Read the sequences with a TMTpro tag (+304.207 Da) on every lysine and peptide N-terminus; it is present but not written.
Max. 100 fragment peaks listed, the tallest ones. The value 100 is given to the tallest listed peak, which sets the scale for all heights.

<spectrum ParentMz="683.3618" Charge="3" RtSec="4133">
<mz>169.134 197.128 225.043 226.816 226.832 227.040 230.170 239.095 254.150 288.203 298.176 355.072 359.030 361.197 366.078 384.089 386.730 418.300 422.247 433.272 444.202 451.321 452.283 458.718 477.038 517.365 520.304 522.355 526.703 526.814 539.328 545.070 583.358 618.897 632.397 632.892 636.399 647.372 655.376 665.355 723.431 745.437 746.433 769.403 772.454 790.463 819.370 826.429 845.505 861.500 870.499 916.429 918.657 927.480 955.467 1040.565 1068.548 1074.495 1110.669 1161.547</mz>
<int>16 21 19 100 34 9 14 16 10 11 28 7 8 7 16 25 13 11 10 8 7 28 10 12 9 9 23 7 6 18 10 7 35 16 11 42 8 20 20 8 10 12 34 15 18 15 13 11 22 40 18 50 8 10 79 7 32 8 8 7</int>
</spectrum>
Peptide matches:
1. LVDGTAISAPGGGSAEWR - very strong, 99%
Molecular formula: C83[13C]7H143N23[15N]2O29
Intensity explained: 18%
Observed mass: 2047.064 Da
Order not fixed by the main ion series: G4-T5, S8-A9, G11-E16, W17-R18
Matched peaks:
361.197,y2
819.370,y8
916.429,y9
458.718,y9++
1074.495,y11
418.300,b1
517.365,b2
632.397,b3
790.463,b5
861.500,b6
772.454,b5-H2O

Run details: Peptides were produced with trypsin as the protease. Spectra were acquired on Orbitrap Fusion Lumos.